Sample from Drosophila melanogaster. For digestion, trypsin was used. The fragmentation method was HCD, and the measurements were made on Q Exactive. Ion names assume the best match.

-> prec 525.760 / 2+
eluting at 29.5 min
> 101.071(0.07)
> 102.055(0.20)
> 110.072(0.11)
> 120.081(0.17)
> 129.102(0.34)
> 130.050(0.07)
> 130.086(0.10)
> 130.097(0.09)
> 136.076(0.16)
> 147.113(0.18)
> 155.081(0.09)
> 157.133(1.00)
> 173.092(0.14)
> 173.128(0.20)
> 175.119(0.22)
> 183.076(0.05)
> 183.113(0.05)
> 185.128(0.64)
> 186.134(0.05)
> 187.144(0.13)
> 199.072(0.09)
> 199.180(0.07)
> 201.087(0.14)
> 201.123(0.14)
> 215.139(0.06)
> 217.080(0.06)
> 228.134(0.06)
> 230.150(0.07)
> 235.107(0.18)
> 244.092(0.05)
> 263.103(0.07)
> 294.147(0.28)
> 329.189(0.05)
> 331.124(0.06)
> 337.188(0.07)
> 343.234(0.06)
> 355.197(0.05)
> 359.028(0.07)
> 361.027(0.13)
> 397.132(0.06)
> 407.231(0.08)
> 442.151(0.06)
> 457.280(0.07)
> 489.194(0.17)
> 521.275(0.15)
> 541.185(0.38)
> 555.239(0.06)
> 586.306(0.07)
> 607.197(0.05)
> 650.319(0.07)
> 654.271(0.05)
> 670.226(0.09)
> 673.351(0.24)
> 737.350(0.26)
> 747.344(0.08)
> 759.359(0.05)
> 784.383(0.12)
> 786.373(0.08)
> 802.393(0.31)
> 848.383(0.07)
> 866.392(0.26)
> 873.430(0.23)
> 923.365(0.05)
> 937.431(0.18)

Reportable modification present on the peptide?
Yes, list oxidation on M8.

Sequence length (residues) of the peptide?
Its length is 9 residues.

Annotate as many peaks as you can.
Imm-E 102.055, y1-H2O 129.102, y1-NH3 130.086, y1 147.113, a2 157.133, b2 185.128, y2-CH4SO 230.150, y2 294.147, internal SEN 331.124, y3-CH4SO 343.234, y3 407.231, y4-CH4SO 457.280, y4 521.275, y5 650.319, y6-CH4SO 673.351, y6 737.350, y7-CH4SO 802.393, y7-H2O 848.383, y7 866.392, y8-CH4SO 873.430, y8 937.431

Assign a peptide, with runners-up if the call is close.
LAESENLM(+15.99)K
Estimated confidence: near certain

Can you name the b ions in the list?
b2.